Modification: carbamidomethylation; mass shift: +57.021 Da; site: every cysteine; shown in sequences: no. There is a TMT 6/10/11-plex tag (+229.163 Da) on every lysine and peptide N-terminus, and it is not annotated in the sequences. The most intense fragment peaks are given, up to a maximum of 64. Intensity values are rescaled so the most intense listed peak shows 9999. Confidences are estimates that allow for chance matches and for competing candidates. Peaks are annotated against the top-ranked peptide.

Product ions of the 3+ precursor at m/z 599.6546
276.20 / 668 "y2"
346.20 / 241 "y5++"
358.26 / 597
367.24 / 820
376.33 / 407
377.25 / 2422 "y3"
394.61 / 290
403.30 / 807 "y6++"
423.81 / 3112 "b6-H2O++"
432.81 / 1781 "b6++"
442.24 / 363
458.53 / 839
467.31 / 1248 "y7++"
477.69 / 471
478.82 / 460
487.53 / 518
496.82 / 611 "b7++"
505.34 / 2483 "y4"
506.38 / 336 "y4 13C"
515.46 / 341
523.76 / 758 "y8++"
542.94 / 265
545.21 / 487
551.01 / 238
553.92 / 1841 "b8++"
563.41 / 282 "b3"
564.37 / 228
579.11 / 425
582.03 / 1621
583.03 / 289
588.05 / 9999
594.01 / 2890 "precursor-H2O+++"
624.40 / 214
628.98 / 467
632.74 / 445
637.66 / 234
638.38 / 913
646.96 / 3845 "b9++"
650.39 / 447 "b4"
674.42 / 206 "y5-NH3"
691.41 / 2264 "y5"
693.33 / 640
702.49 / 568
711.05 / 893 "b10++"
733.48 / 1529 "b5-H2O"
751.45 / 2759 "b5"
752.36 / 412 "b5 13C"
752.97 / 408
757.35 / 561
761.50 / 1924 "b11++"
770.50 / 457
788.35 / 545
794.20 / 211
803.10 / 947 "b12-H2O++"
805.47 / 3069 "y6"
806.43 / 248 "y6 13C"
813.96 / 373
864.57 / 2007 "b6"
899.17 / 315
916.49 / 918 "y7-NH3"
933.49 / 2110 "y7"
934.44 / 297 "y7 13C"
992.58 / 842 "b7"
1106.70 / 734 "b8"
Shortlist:
1. VFSSTLQNWQTTR [99%]
Modified residues: only the fixed ones
Monoisotopic mass: 1795.9420 Da
Intensity explained: 64%
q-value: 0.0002
Protein: Exportin-T (XPOT, O43592)
Protein's organism: Homo sapiens
Order taken from the database: V1-S3, T12-R13

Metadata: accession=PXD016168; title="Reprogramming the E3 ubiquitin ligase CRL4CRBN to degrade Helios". The analysed material came from Homo sapiens. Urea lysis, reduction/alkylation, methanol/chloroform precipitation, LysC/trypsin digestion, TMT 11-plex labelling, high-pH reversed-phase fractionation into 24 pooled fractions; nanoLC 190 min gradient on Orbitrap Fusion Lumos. Sample details: run type: fraction series; strain: Jurkat; material: cells; health: T-cell acute lymphoblastic leukemia cell line; time: 4 hours; tmt channels: vehicle (DMSO) x3, ALV1 1 µM, ALV2 1 µM; fraction: 23. Digestion enzyme: trypsin. Fragmentation was carried out by CID, with Orbitrap Fusion Lumos as the instrument. Fragment m/z values are accurate only to about 0.5.